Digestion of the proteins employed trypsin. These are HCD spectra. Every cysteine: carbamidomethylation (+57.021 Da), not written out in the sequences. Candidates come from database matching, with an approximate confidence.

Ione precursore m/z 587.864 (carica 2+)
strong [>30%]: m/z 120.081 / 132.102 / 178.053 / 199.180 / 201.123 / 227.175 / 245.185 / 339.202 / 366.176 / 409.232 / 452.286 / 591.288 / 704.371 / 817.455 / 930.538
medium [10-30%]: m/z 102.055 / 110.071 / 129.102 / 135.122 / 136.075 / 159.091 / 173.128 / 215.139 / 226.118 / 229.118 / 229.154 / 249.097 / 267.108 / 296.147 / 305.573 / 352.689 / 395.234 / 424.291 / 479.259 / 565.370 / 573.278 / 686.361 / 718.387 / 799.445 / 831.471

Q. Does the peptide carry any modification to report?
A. Nope.

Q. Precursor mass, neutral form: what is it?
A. Computed: 1173.713 Da. Method: (m/z − 1.00728) × 2.

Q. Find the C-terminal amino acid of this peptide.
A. L/I, that is, leucine or isoleucine.

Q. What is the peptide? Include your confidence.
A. EHVPQLLLLL
Probability correct: 99%

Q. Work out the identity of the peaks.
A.
mz,ion
817.455,b7
704.371,b6
245.185,y2
366.176,b3
930.538,b8
339.202,internal PQL
452.286,internal PQLL
227.175,y2-H2O
132.102,y1
591.288,b5
409.232,b7++
226.118,internal PQ
352.689,b6++
110.071,imm. H
267.108,b2
565.370,internal PQLLL
686.361,b6-H2O
296.147,b5++
573.278,b5-H2O
799.445,b7-H2O
102.055,a1
249.097,b2-H2O